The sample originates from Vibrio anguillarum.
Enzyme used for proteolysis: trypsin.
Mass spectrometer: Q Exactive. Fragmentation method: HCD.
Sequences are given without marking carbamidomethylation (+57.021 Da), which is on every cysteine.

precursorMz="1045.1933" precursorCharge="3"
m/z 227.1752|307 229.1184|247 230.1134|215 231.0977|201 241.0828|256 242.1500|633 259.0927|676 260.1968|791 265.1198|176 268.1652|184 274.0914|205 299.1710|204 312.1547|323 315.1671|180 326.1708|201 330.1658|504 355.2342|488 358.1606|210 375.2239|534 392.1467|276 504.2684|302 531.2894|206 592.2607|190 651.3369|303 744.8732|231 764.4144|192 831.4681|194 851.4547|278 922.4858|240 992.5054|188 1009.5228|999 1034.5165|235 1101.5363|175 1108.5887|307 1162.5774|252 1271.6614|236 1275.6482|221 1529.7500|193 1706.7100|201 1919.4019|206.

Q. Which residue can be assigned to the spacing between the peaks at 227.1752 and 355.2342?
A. The two peaks differ by 128.0590; this matches glutamine (Q), residue mass 128.0586.

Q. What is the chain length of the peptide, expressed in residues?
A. Residue count: 27.

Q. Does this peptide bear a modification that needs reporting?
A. No, nothing to report.

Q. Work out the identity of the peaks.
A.
- 227.1752: b2
- 229.1184: int VE
- 231.0977: int ET
- 241.0828: int EE-H2O
- 242.1500: int LQ
- 259.0927: int EE
- 260.1968: y2
- 299.1710: int LQG
- 312.1547: int ETV-H2O
- 326.1708: y5++
- 330.1658: int ETV
- 355.2342: b3
- 358.1606: int VEE
- 375.2239: y3
- 392.1467: int FED
- 504.2684: y4
- 651.3369: y5
- 744.8732: b13-NH3++
- 764.4144: y6
- 851.4547: y7
- 922.4858: y8
- 992.5054: y9-NH3
- 1009.5228: y9
- 1034.5165: b9
- 1108.5887: y10
- 1162.5774: b10
- 1271.6614: y11
- 1275.6482: b11
- 1529.7500: y13

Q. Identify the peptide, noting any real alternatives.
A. ILQGAWNHNQLETVEEYVSASLFEDLK (secure, 99%)

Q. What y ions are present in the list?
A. y2, y3, y4, y5, y6, y7, y8, y9, y10, y11 and y13.

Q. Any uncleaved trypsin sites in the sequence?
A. None present.